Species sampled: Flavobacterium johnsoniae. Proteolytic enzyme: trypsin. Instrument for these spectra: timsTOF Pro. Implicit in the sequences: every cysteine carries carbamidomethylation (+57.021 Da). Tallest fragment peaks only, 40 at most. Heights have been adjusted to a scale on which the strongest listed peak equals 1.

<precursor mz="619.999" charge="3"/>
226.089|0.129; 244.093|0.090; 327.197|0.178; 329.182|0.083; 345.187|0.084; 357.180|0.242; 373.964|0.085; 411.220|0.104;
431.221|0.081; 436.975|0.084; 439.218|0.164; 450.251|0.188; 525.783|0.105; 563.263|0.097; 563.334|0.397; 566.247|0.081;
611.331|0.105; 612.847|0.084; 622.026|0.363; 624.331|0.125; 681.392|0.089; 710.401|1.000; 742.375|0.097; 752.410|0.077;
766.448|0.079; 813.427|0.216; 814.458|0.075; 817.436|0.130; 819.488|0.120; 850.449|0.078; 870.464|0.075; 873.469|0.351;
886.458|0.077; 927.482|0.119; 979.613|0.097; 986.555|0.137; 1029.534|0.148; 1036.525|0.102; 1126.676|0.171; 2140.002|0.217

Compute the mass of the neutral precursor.
Result 1856.975 Da; calc: (m/z − 1.00728) × 3.

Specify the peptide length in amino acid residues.
It contains 15 residues.

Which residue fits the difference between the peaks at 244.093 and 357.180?
Measured gap 113.087 versus residue mass 113.084: a match to leucine or isoleucine (L/I).

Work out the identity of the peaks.
b2 at 244.09; a3 at 329.18; b3 at 357.18; b4-NH3 at 439.22; y3 at 450.25; y4 at 563.33; y5 at 710.40; y6 at 873.47; y7 at 1036.53

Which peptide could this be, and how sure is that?
ENIVVPGIYYFIFQR (99%)

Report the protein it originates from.
Aspartate kinase (SAMN05444388_101735, A0A1M5H7T5), residues 165 to 179 (shared; other genes: 1).

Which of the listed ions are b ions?
b2 and b3.